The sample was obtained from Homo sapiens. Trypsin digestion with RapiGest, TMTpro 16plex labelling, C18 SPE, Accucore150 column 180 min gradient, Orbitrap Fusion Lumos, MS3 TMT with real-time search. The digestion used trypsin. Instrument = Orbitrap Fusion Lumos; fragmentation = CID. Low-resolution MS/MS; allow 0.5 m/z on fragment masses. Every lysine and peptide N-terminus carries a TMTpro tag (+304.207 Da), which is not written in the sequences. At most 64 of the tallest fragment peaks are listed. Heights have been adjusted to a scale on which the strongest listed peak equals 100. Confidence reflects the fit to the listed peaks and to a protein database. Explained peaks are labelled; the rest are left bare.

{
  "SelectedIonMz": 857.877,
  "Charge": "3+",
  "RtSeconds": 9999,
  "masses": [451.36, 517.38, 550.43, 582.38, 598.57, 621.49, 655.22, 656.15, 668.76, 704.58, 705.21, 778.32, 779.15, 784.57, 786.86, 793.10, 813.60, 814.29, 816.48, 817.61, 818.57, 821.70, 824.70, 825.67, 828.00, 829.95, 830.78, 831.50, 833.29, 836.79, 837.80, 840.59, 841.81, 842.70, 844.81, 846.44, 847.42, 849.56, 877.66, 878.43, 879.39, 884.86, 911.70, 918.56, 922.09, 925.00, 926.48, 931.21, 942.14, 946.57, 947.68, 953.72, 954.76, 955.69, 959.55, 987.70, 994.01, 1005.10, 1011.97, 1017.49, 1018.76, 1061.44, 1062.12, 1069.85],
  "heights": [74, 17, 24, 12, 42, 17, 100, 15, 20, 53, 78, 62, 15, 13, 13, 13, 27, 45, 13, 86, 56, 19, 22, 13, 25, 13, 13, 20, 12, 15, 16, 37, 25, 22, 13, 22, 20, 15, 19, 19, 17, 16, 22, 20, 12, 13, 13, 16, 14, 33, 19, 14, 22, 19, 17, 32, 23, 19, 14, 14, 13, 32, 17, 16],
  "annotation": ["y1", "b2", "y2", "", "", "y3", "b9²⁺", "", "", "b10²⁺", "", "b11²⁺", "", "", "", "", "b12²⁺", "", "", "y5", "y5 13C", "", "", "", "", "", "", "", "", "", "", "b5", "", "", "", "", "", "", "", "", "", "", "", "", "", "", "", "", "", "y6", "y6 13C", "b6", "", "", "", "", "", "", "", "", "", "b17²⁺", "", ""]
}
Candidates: {"LVPLLLNQLVFAEPVAVK": 0.99}
Modifications: only the fixed ones; Elemental formula: C111[13C]14H209N23[15N]4O29; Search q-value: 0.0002; Protein: Protein-associating with the carboxyl-terminal domain of ezrin (SCYL3, Q8IZE3); Observed mass: 2570.609 Da; Stretches of unproven order: L1-V2, P3-L5, N7-L9, P14-V15